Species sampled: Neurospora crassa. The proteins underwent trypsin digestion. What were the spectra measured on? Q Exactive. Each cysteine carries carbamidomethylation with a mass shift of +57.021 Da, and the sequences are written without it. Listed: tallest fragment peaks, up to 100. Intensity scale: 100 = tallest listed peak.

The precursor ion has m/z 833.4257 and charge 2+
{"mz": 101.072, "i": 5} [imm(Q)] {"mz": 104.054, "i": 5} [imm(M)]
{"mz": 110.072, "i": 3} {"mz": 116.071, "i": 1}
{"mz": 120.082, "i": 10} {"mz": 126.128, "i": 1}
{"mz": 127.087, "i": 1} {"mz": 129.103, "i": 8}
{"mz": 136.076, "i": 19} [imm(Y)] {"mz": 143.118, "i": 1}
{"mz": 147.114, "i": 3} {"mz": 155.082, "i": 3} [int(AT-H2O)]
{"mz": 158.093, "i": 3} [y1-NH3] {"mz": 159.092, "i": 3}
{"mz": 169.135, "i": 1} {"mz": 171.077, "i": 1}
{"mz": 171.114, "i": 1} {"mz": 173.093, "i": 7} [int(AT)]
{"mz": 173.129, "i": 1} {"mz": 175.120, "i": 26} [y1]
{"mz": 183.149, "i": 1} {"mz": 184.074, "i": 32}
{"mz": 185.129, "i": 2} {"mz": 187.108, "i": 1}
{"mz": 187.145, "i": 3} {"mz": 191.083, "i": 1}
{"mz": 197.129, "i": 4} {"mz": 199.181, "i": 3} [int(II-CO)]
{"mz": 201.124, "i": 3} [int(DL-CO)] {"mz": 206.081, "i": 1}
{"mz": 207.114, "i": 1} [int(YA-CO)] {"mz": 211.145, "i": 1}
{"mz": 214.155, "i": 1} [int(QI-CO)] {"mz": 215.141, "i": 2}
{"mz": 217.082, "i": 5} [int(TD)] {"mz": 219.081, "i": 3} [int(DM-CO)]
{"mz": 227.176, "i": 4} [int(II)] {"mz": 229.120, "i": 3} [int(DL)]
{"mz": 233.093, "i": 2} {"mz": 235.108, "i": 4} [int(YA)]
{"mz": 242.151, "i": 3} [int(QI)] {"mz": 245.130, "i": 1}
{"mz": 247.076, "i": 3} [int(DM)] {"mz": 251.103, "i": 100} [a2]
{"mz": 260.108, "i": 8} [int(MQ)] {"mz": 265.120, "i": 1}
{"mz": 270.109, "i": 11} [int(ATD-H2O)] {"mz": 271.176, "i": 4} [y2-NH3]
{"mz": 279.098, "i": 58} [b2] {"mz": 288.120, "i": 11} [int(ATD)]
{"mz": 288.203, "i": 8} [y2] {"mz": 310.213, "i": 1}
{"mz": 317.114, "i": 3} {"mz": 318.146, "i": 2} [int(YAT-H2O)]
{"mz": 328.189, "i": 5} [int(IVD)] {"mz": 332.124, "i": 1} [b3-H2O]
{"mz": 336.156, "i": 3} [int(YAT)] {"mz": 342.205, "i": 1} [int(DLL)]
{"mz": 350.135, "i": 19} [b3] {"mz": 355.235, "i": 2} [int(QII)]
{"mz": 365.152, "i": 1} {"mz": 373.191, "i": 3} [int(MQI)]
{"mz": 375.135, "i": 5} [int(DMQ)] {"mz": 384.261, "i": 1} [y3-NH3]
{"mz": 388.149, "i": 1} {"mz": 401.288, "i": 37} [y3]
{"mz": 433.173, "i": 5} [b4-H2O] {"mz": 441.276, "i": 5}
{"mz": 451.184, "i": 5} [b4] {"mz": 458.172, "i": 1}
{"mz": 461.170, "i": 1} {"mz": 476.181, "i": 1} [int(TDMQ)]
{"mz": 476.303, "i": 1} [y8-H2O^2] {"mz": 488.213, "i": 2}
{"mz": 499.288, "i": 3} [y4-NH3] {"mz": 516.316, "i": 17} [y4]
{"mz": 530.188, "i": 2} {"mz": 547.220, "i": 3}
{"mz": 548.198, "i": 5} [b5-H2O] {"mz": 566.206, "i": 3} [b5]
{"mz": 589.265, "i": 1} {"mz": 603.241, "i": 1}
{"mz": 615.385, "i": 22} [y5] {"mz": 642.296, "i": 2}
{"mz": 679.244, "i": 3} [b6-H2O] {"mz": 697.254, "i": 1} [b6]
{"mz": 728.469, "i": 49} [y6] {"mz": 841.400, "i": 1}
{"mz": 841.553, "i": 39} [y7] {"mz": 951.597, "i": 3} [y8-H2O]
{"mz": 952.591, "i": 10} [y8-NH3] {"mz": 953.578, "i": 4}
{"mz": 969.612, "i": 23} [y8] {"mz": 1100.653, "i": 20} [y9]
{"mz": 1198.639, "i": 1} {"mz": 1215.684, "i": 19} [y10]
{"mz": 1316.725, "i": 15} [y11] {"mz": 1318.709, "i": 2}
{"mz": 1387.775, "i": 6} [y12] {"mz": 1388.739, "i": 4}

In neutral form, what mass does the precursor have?
1664.837 Da. Working: subtract the proton mass 1.00728 from the m/z, then multiply by 2.

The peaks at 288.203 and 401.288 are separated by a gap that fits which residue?
The gap amounts to 113.085; the matching residue is leucine or isoleucine (L/I) at residue mass 113.084.

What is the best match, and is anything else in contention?
DYATDMQIIVDLLR (0.99)

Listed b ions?
b2, b3, b4, b5 and b6.

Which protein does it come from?
HAD-superfamily hydrolase (cut-1, V5IM63), residues 334 to 347.

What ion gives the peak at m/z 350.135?
The ion observed at m/z 350.135 is b3. It represents the first 3 residues (DYA), charge 1+.